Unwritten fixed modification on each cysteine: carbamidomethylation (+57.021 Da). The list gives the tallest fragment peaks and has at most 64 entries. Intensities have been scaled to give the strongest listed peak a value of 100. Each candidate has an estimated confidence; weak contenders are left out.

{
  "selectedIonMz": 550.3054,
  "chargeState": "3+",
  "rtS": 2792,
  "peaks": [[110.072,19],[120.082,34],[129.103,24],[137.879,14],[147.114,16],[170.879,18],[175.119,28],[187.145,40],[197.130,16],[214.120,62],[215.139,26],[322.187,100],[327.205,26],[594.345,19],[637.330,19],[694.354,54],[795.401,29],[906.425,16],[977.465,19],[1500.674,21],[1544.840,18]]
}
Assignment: VNIITLAETGSLDFR (99%)
Precursor mass error: +6.8 ppm | Source protein: Palmitoyltransferase ZDHHC13 (ZDHHC13, Q8IUH4) | Residues: 411-425 | Order taken from the database: V1-N2, I4-E8, S11-D13
Explained peaks:
120.082: imm. F
175.119: y1
187.145: int. IT-CO
197.130: int. IT-H2O
214.120: b2
215.139: int. IT
322.187: y2
327.205: b3
637.330: y5
694.354: y6
795.401: y7
906.425: y8-H2O
977.465: y9-H2O

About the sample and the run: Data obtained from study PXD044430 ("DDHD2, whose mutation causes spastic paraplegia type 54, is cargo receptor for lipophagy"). Organism(s): Homo sapiens. Conditions of this sample: strain: 293T; material: cell lysate; genotype: FLAG-DDHD2 overexpression; treatment: oleic acid; extract: anti-FLAG immunoprecipitation. Digestion: trypsin. MS/MS on Orbitrap Fusion Lumos, fragmentation by HCD.